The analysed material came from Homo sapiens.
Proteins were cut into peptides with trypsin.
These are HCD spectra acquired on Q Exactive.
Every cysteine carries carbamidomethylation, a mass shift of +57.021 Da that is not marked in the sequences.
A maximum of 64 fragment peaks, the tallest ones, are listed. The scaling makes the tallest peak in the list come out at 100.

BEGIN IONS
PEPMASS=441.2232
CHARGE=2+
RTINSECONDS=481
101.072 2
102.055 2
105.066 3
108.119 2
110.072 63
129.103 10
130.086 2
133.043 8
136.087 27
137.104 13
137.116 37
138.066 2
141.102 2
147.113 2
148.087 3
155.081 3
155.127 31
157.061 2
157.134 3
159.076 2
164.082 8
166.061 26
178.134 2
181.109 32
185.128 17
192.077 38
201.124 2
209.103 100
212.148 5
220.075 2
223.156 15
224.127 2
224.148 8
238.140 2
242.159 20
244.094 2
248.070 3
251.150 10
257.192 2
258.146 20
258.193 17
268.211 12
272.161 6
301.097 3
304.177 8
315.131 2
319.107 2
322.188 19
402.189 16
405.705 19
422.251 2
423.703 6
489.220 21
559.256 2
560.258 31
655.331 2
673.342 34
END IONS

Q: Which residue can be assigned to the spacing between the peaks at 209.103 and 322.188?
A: The separation is 113.085, consistent with leucine or isoleucine (L/I) at residue mass 113.084.

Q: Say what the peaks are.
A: imm(H) = 110.072, imm(C(cam)) = 133.043, y1-18 = 137.116, y1 = 155.127, int(LA-28) = 157.134, int(AS) = 159.076, a2 = 181.109, int(LA) = 185.128, b2 = 209.103, int(SC-28) = 220.075, int(HL-28) = 223.156, y2-18 = 224.148, y2 = 242.159, int(SC) = 248.070, int(HL) = 251.150, int(LAS) = 272.161, int(ASC-18) = 301.097, b3-18 = 304.177, int(ASC) = 319.107, b3 = 322.188, y3 = 402.189, y7^2 = 405.705, y4 = 489.220, y5 = 560.258, y6-18 = 655.331, y6 = 673.342

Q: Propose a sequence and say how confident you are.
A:
1) AHLASCSK(+8)	secure

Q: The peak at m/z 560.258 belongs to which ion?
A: Identity of m/z 560.258: y5 - the last 5 residues (ASCSK), charge 1+.

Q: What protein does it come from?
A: Zinc finger protein 512B (ZNF512B, Q96KM6), residues 769 to 776.

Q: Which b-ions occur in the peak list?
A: b2 and b3.